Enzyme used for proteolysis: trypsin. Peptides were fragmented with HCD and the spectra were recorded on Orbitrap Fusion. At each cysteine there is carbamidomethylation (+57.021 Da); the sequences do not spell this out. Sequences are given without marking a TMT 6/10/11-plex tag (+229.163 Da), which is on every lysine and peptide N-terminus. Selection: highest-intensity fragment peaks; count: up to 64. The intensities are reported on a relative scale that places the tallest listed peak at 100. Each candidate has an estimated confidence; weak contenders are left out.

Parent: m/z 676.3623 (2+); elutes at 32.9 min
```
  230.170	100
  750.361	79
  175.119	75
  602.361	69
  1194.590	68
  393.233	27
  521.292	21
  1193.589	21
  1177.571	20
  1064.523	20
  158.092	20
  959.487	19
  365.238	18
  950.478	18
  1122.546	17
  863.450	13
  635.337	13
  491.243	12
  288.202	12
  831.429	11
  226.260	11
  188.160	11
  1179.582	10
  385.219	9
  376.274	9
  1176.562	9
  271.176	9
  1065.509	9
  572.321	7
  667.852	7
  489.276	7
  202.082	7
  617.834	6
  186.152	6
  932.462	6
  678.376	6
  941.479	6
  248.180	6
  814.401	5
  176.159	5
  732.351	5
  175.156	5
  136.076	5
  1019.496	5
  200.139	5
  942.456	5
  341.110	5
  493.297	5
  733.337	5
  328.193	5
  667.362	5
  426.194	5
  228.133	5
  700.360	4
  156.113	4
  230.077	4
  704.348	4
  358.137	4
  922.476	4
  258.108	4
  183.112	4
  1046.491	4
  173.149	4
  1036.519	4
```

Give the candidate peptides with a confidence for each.
YQNDLSNLR - near certain, 99%

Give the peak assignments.
136.076 -> imm(Y); 158.092 -> y1-NH3; 175.119 -> y1; 200.139 -> internal-NL-CO; 202.082 -> internal-SN; 228.133 -> internal-NL; 230.077 -> internal-ND; 230.170 -> whole tag; 271.176 -> y2-NH3; 288.202 -> y2; 358.137 -> internal-QND; 365.238 -> a1; 385.219 -> y3-NH3; 393.233 -> b1; 489.276 -> y4; 493.297 -> a2; 521.292 -> b2; 602.361 -> y5; 635.337 -> b3; 667.362 -> prec-H2O^2; 667.852 -> prec-NH3^2; 700.360 -> y6-NH3; 732.351 -> b4-H2O; 733.337 -> b4-NH3; 750.361 -> b4; 814.401 -> y7-NH3; 831.429 -> y7; 863.450 -> b5; 922.476 -> a6; 932.462 -> b6-H2O; 941.479 -> y8-H2O; 942.456 -> y8-NH3; 950.478 -> b6; 959.487 -> y8; 1036.519 -> a7; 1064.523 -> b7

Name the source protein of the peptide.
Opioid growth factor receptor-like protein 1 (OGFRL1, Q5TC84), residues 114 to 122.